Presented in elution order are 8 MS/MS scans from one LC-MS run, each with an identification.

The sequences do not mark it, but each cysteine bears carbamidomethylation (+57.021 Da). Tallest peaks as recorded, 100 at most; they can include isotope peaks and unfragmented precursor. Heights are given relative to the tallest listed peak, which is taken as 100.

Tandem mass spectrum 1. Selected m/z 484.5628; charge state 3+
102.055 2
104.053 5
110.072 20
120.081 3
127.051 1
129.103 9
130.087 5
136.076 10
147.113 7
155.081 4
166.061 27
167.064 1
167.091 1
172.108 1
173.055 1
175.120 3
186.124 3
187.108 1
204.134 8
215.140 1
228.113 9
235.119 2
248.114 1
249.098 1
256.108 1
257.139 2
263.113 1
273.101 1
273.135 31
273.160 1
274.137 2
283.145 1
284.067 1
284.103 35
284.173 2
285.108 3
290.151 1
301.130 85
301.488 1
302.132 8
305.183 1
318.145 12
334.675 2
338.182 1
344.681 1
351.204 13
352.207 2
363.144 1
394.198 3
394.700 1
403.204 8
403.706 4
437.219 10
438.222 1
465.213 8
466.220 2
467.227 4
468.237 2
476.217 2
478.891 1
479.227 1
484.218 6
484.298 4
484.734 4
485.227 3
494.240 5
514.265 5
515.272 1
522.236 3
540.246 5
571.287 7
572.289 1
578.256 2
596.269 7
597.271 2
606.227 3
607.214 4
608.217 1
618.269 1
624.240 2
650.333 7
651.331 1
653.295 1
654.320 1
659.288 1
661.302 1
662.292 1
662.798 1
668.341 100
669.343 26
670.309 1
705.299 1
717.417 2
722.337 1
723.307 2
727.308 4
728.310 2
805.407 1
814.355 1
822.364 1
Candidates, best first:
- KGDTVHCWYTGK, 90%
Mods: only the fixed ones
Error: +0.2 ppm
Cleavages seen: 7 of 11
Peaks accounted for:
| m/z | ion |
|---|---|
| 147.113 | y1 |
| 204.134 | y2 |
| 305.183 | y3 |
| 654.320 | y5 |
| 814.355 | y6 |
| 662.292 | y11++ |
| 186.124 | b2 |
| 129.103 | y1-H2O |
| 130.087 | y1-NH3 |
| 187.108 | y2-NH3 |
| 478.891 | precursor-NH3+++ |
| 110.072 | imm H |
| 136.076 | imm Y |
| 479.227 | precursor-NH3+++ iso1 |
| 662.798 | y11++ iso1 |
Another precursor seems to contribute: YHPGYFGK, 2+, precursor 484.73. Ions: b2 301.130, y3 351.204, y4 514.265, y5 571.287, b5 618.269, y6 668.341

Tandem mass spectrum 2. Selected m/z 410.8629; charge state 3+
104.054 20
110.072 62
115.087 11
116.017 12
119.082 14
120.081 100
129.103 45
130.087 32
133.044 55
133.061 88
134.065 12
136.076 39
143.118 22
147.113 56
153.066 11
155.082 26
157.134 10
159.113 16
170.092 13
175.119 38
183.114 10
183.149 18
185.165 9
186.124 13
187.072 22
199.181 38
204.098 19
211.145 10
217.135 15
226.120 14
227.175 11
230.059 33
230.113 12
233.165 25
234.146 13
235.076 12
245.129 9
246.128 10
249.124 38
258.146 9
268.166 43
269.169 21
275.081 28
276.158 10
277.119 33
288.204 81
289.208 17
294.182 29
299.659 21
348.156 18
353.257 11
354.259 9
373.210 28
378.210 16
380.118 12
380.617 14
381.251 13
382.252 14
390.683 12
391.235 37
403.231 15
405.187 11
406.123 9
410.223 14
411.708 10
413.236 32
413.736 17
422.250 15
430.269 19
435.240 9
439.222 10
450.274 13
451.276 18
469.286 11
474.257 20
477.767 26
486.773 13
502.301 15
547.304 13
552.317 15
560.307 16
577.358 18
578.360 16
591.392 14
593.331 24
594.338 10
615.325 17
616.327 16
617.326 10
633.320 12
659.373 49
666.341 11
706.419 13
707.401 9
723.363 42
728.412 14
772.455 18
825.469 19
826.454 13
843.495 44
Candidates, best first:
- CNMPLSHPFK, 99%
Mods: only the fixed ones
Error: -1.4 ppm
Cleavages seen: 7 of 9
Peaks accounted for:
| m/z | ion |
|---|---|
| 147.113 | y1 |
| 294.182 | y2 |
| 391.235 | y3 |
| 615.325 | y5 |
| 728.412 | y6 |
| 825.469 | y7 |
| 413.236 | y7++ |
| 275.081 | b2 |
| 406.123 | b3 |
| 129.103 | y1-H2O |
| 130.087 | y1-NH3 |
| 133.044 | a1 |
| 405.187 | precursor-NH3+++ |
| 104.054 | imm M |
| 110.072 | imm H |
| 120.081 | imm F |
| 413.736 | y7++ iso1 |

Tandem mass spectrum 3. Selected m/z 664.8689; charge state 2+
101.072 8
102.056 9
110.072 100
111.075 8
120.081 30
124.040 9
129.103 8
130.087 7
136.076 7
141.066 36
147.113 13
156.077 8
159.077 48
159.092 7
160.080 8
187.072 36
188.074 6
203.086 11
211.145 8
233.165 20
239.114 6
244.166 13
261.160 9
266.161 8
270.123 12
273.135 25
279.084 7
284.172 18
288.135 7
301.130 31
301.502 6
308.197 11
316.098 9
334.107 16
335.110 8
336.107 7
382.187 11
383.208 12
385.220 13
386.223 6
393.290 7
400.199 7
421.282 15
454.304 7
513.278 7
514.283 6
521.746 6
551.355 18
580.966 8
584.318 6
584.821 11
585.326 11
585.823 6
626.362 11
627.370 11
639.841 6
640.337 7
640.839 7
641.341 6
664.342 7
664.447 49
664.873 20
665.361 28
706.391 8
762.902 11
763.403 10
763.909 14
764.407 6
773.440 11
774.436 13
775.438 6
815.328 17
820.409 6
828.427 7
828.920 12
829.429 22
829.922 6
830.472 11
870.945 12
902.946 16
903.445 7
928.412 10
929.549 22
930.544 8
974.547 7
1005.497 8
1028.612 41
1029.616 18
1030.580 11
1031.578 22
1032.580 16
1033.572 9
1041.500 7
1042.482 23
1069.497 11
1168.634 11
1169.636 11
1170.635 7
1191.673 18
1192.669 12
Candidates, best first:
- HYVVQEVLSVR, 99%
Mods: none
Error: -1.2 ppm
Cleavages seen: 4 of 10
Peaks accounted for:
| m/z | ion |
|---|---|
| 830.472 | y7 |
| 929.549 | y8 |
| 1028.612 | y9 |
| 1191.673 | y10 |
| 301.130 | b2 |
| 400.199 | b3 |
| 382.187 | b3-H2O |
| 273.135 | a2 |
| 664.873 | precursor++ |
| 101.072 | imm Q |
| 102.056 | imm E |
| 110.072 | imm H |
| 136.076 | imm Y |
| 111.075 | imm H iso1 |
| 1029.616 | y9 iso1 |
| 1192.669 | y10 iso1 |
Another precursor seems to contribute: GEM[+15.9949]MDLQHGSLFLQTHK, 3+, precursor 663.32. Ions: y1 147.113, b2 187.072, y2 284.172, b3 334.107, y3 385.220, y4 513.278, y5 626.362

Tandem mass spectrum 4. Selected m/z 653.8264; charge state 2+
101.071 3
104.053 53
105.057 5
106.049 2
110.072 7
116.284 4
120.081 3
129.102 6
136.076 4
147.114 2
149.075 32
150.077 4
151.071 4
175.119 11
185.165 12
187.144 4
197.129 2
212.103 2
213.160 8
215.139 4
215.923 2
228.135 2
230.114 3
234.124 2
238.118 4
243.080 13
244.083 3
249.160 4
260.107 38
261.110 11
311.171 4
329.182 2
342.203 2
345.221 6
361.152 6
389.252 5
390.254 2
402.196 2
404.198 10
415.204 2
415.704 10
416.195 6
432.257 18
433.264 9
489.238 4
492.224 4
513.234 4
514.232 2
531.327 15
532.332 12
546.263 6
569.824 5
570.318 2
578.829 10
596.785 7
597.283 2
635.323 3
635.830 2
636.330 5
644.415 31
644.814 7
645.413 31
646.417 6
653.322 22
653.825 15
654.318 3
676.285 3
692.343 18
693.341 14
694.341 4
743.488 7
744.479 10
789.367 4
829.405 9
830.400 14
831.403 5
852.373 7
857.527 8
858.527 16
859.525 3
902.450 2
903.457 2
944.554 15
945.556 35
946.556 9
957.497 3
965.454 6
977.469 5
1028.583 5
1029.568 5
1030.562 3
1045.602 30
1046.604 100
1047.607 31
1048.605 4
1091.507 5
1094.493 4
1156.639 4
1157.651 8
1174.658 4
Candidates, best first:
- VLELCSIACNK, 90%
Mods: only the fixed ones
Error: -2.9 ppm
Cleavages seen: 6 of 10
Peaks accounted for:
| m/z | ion |
|---|---|
| 147.114 | y1 |
| 492.224 | y4 |
| 692.343 | y6 |
| 852.373 | y7 |
| 965.454 | y8 |
| 1094.493 | y9 |
| 213.160 | b2 |
| 342.203 | b3 |
| 129.102 | y1-H2O |
| 185.165 | a2 |
| 693.341 | y6 iso1 |
| 694.341 | y6 iso2 |

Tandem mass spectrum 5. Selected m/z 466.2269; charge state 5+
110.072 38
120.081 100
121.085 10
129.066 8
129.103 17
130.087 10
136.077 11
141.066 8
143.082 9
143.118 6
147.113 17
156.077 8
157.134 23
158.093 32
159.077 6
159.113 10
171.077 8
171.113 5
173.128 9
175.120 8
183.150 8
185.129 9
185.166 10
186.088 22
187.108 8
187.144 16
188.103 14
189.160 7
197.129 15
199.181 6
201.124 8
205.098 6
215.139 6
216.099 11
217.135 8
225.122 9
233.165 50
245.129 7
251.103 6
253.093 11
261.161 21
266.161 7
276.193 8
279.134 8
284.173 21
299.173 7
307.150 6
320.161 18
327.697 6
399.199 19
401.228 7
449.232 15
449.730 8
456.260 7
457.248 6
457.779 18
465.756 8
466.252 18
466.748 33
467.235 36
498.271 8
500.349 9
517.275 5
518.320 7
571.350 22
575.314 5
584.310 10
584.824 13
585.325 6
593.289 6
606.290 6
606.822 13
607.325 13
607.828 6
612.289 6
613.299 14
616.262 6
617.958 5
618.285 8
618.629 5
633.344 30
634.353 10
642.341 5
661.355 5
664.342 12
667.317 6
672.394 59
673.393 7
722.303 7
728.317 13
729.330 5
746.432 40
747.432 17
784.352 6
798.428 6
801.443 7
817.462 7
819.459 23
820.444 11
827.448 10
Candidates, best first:
- NTLFGTFHVAHSSSLDDVDHK, 90%
Mods: none
Error: +0.1 ppm
Cleavages seen: 8 of 20
Peaks accounted for:
| m/z | ion |
|---|---|
| 147.113 | y1 |
| 284.173 | y2 |
| 399.199 | y3 |
| 498.271 | y4 |
| 613.299 | y5 |
| 307.150 | y5++ |
| 728.317 | y6 |
| 617.958 | y17+++ |
| 216.099 | b2 |
| 129.103 | y1-H2O |
| 130.087 | y1-NH3 |
| 266.161 | y2-H2O |
| 188.103 | a2 |
| 110.072 | imm H |
| 120.081 | imm F |
| 121.085 | imm F iso1 |

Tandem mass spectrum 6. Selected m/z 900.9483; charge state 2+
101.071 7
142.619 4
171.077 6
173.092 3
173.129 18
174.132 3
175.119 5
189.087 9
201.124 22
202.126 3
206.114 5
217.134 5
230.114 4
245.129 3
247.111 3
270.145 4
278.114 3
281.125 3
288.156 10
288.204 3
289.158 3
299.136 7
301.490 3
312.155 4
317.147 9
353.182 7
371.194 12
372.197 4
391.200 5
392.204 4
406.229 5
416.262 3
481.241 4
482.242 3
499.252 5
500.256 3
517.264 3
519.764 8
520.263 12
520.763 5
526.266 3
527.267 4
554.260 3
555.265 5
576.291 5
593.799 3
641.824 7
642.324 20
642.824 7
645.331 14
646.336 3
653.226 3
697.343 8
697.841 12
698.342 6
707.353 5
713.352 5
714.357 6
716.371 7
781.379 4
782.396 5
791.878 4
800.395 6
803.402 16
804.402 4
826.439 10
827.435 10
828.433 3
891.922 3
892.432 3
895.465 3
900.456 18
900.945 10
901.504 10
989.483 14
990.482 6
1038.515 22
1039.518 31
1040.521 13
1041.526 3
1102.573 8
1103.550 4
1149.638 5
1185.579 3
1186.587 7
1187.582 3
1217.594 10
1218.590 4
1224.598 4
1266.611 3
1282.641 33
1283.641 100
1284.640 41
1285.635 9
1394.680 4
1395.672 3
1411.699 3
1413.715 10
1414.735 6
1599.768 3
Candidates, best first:
- ATTNPVDLWSAPSSQAR, 90%
Mods: none
Error: +1.0 ppm
Cleavages seen: 9 of 16
Peaks accounted for:
| m/z | ion |
|---|---|
| 175.119 | y1 |
| 645.331 | y6 |
| 716.371 | y7 |
| 803.402 | y8 |
| 989.483 | y9 |
| 1102.573 | y10 |
| 1217.594 | y11 |
| 1413.715 | y13 |
| 173.092 | b2 |
| 900.945 | precursor++ |
| 101.071 | imm Q |
| 646.336 | y6 iso1 |
| 804.402 | y8 iso1 |
| 990.482 | y9 iso1 |
| 1218.590 | y11 iso1 |

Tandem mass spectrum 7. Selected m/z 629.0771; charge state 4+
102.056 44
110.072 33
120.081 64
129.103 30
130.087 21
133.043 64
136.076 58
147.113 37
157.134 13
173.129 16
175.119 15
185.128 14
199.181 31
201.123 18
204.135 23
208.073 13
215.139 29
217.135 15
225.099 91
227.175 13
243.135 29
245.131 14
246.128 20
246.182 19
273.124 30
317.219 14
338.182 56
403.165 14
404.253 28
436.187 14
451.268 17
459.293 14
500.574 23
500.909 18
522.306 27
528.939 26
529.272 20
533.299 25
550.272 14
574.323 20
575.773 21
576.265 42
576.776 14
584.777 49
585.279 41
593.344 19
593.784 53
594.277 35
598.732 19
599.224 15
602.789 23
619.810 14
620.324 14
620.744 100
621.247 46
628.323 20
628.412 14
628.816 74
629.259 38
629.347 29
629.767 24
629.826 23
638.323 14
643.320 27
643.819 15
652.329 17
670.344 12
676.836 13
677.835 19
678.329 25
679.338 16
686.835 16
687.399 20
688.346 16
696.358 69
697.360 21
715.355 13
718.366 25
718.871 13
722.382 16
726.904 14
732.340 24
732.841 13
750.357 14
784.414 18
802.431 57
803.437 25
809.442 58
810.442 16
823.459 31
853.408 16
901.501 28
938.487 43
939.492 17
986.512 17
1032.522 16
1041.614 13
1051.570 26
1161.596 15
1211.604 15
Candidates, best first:
- SHIIAAEENLHHM[+15.9949]IVDLDNVVK, 99%
Mods: oxidation on M13
Error: +1.9 ppm
Cleavages seen: 17 of 21
Peaks accounted for:
| m/z | ion |
|---|---|
| 147.113 | y1 |
| 246.182 | y2 |
| 173.129 | y3++ |
| 459.293 | y4 |
| 574.323 | y5 |
| 687.399 | y6 |
| 802.431 | y7 |
| 901.501 | y8 |
| 718.366 | y12++ |
| 688.346 | y18+++ |
| 225.099 | b2 |
| 338.182 | b3 |
| 451.268 | b4 |
| 522.306 | b5 |
| 593.344 | b6 |
| 722.382 | b7 |
| 676.836 | b12++ |
| 750.357 | b13++ |
| 500.574 | b13+++ |
| 129.103 | y1-H2O |
| 130.087 | y1-NH3 |
| 784.414 | y7-H2O |
| 217.135 | b4-H2O++ |
| 102.056 | imm E |
| 110.072 | imm H |
| 500.909 | b13+++ iso1 |
| 718.871 | y12++ iso1 |
| 803.437 | y7 iso1 |

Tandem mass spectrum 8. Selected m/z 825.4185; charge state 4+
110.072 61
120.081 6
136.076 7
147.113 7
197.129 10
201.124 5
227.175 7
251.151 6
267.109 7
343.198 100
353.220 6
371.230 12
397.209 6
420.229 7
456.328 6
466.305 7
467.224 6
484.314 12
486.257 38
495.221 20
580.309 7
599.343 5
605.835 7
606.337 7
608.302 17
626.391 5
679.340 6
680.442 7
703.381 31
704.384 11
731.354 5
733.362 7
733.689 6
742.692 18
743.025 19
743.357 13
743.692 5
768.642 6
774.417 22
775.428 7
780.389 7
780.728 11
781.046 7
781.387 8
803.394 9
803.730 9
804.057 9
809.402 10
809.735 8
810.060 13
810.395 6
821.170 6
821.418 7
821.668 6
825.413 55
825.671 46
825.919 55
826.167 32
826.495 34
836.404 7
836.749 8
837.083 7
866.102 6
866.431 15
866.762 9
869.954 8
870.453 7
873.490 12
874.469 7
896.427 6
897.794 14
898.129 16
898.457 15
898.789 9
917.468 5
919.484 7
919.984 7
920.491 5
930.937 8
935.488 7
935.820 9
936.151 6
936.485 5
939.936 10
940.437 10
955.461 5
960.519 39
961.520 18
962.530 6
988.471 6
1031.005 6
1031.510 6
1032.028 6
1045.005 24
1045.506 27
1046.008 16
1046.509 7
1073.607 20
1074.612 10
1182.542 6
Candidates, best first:
- LDEHIAQSELTSHVCASPLHLSVAPSVCLK, 99%
Mods: only the fixed ones
Error: -1.1 ppm
Cleavages seen: 16 of 29
Peaks accounted for:
| m/z | ion |
|---|---|
| 147.113 | y1 |
| 420.229 | y3 |
| 703.381 | y6 |
| 774.417 | y7 |
| 873.490 | y8 |
| 960.519 | y9 |
| 1073.607 | y10 |
| 605.835 | y11++ |
| 869.954 | y16++ |
| 580.309 | y16+++ |
| 919.484 | y17++ |
| 897.794 | y25+++ |
| 935.488 | y26+++ |
| 495.221 | b4 |
| 608.302 | b5 |
| 679.340 | b6 |
| 731.354 | b13++ |
| 896.427 | b16++ |
| 939.936 | b17++ |
| 988.471 | b18++ |
| 1045.005 | b19++ |
| 742.692 | b20+++ |
| 780.389 | b21+++ |
| 809.402 | b22+++ |
| 866.102 | b24+++ |
| 930.937 | b17-H2O++ |
| 201.124 | a2 |
| 467.224 | a4 |
| 821.170 | precursor-NH3++++ |
| 251.151 | internal HI |
| 267.109 | internal EH |
| 371.230 | internal LSVA |
| 110.072 | imm H |
| 606.337 | y11++ iso1 |
| 704.384 | y6 iso1 |
| 743.025 | b20+++ iso1 |
| 743.357 | b20+++ iso2 |
| 743.692 | b20+++ iso3 |
| 775.428 | y7 iso1 |
| 780.728 | b21+++ iso1 |
| 809.735 | b22+++ iso1 |
| 821.418 | precursor-NH3++++ iso1 |
| 821.668 | precursor-NH3++++ iso2 |
| 866.431 | b24+++ iso1 |
| 866.762 | b24+++ iso2 |
| 870.453 | y16++ iso1 |
| 898.129 | y25+++ iso1 |
| 898.457 | y25+++ iso2 |
| 898.789 | y25+++ iso3 |
| 919.984 | y17++ iso1 |
| 920.491 | y17++ iso2 |
| 935.820 | y26+++ iso1 |
| 936.151 | y26+++ iso2 |
| 936.485 | y26+++ iso3 |
| 940.437 | b17++ iso1 |
| 961.520 | y9 iso1 |
| 962.530 | y9 iso2 |
| 1045.506 | b19++ iso1 |
| 1046.008 | b19++ iso2 |
| 1046.509 | b19++ iso3 |
| 1074.612 | y10 iso1 |

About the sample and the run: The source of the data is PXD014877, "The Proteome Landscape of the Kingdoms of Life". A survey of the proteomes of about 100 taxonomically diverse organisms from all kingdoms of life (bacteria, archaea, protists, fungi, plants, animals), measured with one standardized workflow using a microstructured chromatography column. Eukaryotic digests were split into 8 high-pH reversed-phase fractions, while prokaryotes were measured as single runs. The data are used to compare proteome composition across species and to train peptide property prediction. Automated in-StageTip (PreOmics iST) lysis, reduction and alkylation at 95 °C, trypsin/LysC digestion; eukaryotic peptides fractionated into 8 high-pH reversed-phase fractions; nanoLC on uPAC micropillar columns, label-free DDA on Q Exactive HF-X. Sample details: organism: Gallus gallus; fraction: high-pH fraction 7. The digest was prepared with trypsin. Fragmentation was done with HCD.